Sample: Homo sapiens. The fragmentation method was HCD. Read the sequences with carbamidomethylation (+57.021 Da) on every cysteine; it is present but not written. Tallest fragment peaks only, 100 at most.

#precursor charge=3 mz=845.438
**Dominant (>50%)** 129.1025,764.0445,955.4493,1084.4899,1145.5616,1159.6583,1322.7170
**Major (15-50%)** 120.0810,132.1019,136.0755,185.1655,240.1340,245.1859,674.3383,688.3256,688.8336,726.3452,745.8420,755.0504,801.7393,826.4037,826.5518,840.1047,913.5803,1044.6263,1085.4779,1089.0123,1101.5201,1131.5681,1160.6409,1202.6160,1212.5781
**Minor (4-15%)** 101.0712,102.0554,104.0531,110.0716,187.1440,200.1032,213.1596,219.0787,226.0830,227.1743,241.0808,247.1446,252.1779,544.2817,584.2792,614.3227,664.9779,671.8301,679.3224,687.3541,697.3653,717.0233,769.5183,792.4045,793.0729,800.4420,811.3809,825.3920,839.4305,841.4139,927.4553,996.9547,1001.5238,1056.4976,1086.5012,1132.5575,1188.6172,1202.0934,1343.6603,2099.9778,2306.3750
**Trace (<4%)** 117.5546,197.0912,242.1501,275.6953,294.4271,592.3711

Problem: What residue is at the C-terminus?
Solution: L/I, that is, leucine or isoleucine.

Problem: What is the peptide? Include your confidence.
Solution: [+42.0106]-SNPRSLEEEKYDMSGARLALIL - 0.99

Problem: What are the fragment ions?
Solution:
- y1+, 132.1019
- y2+, 245.1859
- y7+, 769.5183
- y8+, 826.5518
- y9+, 913.5803
- y10+, 1044.6263
- y11+, 1159.6583
- y12+, 1322.7170
- b5+, 584.2792
- b6+, 697.3653
- b7+, 826.4037
- b8+, 955.4493
- b9+, 1084.4899
- b10+, 1212.5781
- b11++, 688.3256
- b12++, 745.8420
- b17++, 996.9547
- b19++, 1089.0123
- b20++, 1145.5616
- b21++, 1202.0934
- y2-H2O+, 227.1743
- b2-H2O+, 226.0830
- b11-H2O++, 679.3224
- a1+, 102.0554
- a8+, 927.4553
- a9+, 1056.4976
- precursor-H2O+++, 839.4305
- int MS, 219.0787
- immonium M, 104.0531
- immonium Y, 136.0755
- b11++ 13C, 688.8336

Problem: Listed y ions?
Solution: y1, y2, y7, y8, y9, y10, y11 and y12.